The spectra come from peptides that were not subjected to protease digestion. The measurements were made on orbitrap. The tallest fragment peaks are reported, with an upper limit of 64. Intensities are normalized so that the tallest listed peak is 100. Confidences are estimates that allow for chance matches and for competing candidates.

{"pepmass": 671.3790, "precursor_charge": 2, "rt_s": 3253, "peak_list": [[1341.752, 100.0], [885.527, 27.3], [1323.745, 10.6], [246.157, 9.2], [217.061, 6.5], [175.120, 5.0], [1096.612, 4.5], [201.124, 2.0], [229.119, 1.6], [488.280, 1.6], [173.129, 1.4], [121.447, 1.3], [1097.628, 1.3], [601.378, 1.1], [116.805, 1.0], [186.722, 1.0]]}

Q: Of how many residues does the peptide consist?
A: 11 amino acid residues.

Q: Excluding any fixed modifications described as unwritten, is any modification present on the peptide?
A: No, nothing to report.

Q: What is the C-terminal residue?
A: That is arginine (R).

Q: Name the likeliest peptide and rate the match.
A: {"EVIDQRLIEAR": "secure, 99%"}

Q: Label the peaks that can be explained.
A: 175.120 -> y_1 | 201.124 -> a_2 | 229.119 -> b_2 | 246.157 -> y_2 | 488.280 -> y_4 | 601.378 -> y_5 | 885.527 -> y_7 | 1096.612 -> b_9 | 1341.752 -> prec

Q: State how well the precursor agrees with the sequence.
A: From the calculated m/z, 671.3779, an error of +1.7 ppm follows.

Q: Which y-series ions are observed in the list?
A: y1, y2, y4, y5 and y7.

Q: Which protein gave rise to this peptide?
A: YEATS domain-containing protein 2 (YEATS2, Q9ULM3), residues 62 to 72.